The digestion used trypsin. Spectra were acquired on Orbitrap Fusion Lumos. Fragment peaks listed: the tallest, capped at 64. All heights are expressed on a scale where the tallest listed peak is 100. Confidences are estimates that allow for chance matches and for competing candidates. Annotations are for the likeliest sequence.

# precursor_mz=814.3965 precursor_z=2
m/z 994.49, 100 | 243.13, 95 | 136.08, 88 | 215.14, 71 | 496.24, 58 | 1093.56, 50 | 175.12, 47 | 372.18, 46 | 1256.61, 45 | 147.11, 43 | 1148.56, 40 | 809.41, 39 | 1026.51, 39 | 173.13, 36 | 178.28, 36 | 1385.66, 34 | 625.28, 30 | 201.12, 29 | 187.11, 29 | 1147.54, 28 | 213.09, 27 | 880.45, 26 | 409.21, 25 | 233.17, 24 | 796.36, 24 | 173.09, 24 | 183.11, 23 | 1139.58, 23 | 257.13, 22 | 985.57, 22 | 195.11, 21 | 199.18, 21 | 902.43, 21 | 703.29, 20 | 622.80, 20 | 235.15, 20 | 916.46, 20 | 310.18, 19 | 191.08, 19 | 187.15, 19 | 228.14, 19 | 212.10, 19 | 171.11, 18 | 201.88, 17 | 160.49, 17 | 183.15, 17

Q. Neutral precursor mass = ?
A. A neutral mass of 1626.778 Da follows from (m/z − 1.00728) × 2.

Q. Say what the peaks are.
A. 147.11 [y1], 409.21 [y3], 496.24 [y4], 625.28 [y5], 809.41 [y7], 880.45 [y8], 994.49 [y9], 1093.56 [y10], 1256.61 [y11], 1385.66 [y12], 243.13 [b2], 372.18 [b3], 215.14 [a2], 257.13 [internal NAA], 136.08 [imm Y]

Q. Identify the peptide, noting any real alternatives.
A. IEEYVNAALESFDK [very high, 99%]